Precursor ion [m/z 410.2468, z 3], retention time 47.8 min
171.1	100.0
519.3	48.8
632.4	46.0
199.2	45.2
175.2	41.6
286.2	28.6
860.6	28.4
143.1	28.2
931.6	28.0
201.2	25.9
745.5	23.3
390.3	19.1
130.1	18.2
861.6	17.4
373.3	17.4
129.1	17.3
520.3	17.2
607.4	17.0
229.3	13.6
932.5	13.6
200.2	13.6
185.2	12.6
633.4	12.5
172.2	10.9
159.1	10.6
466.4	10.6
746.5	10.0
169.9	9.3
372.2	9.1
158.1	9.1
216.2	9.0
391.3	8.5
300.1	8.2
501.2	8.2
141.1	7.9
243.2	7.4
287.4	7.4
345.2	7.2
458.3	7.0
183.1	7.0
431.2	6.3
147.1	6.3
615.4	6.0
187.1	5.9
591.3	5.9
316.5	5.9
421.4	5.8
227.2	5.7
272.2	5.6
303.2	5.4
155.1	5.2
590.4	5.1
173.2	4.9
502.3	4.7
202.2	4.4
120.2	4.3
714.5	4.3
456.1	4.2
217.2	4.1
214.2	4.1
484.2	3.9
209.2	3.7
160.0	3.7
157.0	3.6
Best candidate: VVVADLLESKR - confident
PTMs: none
Formula: C54H97N15O17
Calculated mass: 1227.7187 Da
Backbone bonds with an ion: 9 of 10
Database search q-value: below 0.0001
Organism: Mycolicibacterium smegmatis
Observed mass: 1227.719 Da
Residues whose order the peaks leave open: none
Assignments:
- 175.2: y1
- 303.2: y2
- 390.3: y3
- 519.3: y4
- 632.4: y5
- 745.5: y6
- 860.6: y7
- 931.6: y8
- 466.4: y8 2+
- 199.2: b2
- 185.2: b4 2+
- 484.2: b5
- 158.1: y1-NH3
- 286.2: y2-NH3
- 372.2: y3-H2O
- 501.2: y4-H2O
- 615.4: y5-NH3
- 171.1: a2
- 373.3: y6 2+ or y3-NH3
- 520.3: y4 iso1
- 633.4: y5 iso1
- 746.5: y6 iso1
- 861.6: y7 iso1
- 932.5: y8 iso1

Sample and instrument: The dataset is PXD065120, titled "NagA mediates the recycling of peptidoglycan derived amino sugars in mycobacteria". Organism of origin: Mycolicibacterium smegmatis. Sample conditions: material: whole cells; medium: Middlebrook 7H9; time: mid-exponential phase (OD600 0.8); genotype: wild type. Proteolysis was carried out with trypsin. Instrument: Orbitrap Fusion. Fragments were measured at unit resolution, so match them within 0.5 m/z.